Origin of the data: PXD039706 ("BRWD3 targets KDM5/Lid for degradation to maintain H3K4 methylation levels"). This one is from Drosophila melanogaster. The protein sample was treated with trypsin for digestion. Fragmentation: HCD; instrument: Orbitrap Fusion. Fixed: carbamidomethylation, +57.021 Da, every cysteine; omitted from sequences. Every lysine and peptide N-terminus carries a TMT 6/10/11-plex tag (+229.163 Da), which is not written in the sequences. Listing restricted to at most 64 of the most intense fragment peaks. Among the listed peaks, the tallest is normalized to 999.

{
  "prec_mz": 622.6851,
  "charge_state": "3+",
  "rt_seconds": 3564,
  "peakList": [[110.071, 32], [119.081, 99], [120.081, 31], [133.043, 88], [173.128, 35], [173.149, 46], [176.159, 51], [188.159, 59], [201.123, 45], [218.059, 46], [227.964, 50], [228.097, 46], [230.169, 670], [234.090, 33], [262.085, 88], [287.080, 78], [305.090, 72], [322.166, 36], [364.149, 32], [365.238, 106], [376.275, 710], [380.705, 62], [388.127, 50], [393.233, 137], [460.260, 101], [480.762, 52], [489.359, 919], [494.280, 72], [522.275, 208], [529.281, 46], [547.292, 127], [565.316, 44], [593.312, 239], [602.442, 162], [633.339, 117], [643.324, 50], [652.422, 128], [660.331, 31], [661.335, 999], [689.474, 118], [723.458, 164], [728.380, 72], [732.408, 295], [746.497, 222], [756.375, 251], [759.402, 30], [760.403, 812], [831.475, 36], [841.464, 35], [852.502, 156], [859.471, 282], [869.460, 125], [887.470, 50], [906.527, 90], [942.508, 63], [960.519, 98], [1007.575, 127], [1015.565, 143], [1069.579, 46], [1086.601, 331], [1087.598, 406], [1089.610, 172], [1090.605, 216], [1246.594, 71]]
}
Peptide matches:
* TESNVVTCGSILK - confident, 99%
Error: +0.0 ppm
Share of listed intensity explained: 68%
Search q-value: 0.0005
From protein: GH21273p (BEST:LD29996, Q9VNA3)
Residues: 22-34
Taxon: Drosophila melanogaster
Assigned peaks:
133.04 immonium C(cam)
173.13 VT-CO internal
201.12 VT internal
218.06 CG internal
230.17 cleaved tag
234.09 TC-CO internal
262.09 TC internal
287.08 CGS-H2O internal
305.09 CGS internal
365.24 y5-NH3²⁺
376.28 y1
460.26 b2
489.36 y2
529.28 b3-H2O
547.29 b3
602.44 y3
633.34 a4
643.32 b4-H2O
661.34 b4
689.47 y4
732.41 a5
746.50 y5
760.40 b5
831.48 a6
841.46 b6-H2O
859.47 b6
906.53 y6
942.51 b7-H2O
960.52 b7
1007.58 y7
1089.61 y8-NH3
1090.61 y8-NH3 iso1
1246.59 b10-H2O